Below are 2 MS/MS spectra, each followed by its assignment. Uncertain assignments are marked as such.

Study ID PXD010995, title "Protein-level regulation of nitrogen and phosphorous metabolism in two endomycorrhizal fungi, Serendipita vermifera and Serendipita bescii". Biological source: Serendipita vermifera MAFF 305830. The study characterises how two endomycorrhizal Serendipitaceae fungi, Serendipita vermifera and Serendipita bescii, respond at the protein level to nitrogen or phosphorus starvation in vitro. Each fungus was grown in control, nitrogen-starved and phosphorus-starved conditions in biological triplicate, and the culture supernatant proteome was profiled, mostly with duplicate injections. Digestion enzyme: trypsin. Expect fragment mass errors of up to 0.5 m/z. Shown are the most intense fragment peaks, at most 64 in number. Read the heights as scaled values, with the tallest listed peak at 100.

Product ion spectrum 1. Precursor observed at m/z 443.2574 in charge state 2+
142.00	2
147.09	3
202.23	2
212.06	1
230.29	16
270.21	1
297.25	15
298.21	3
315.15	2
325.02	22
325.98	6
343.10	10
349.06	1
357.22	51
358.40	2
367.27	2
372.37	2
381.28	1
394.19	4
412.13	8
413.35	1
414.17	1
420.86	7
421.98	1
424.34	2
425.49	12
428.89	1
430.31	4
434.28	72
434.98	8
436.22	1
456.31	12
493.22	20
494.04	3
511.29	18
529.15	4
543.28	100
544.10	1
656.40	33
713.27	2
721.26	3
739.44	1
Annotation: [(147.09, "y1"), (325.02, "b3-H2O"), (343.10, "b3"), (357.22, "y3"), (358.40, "y3 isotope"), (412.13, "b4-H2O"), (430.31, "b4"), (434.28, "precursor-H2O^2+"), (434.98, "precursor-NH3^2+"), (456.31, "y4"), (511.29, "b5-H2O"), (529.15, "b5"), (543.28, "y5"), (544.10, "y5 isotope"), (656.40, "y6"), (721.26, "b7-H2O")]
Peptide: [Carbamidomethyl]-DGLSVPLK 0.75

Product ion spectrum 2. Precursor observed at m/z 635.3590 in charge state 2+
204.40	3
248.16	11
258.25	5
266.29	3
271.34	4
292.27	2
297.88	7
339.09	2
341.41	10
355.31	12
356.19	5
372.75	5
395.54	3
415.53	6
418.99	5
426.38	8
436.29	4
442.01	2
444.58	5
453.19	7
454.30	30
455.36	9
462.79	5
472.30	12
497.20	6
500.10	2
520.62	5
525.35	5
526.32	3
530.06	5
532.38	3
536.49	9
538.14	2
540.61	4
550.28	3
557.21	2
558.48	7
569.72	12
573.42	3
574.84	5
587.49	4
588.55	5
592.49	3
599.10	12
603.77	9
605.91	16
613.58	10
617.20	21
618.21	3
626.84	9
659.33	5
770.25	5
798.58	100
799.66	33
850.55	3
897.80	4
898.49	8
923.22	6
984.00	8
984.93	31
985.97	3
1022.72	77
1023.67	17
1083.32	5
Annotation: [(248.16, "y2"), (258.25, "a3"), (355.31, "b4-H2O"), (454.30, "b5-H2O"), (455.36, "b5-H2O isotope"), (472.30, "b5"), (588.55, "y5"), (798.58, "y7"), (799.66, "y7 isotope"), (1022.72, "b10"), (1023.67, "b10 isotope")]
Peptide: DGLSVPLKLVDN 0.99
Explained intensity: 49%
Bond coverage: 3 of 11
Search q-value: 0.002
Source protein: Ricin B lectin domain-containing protein (M408DRAFT_328562, A0A0C2XL12)
Protein positions: 59-70
Organism: Serendipita vermifera
Peptide ends: one end was not made by the enzyme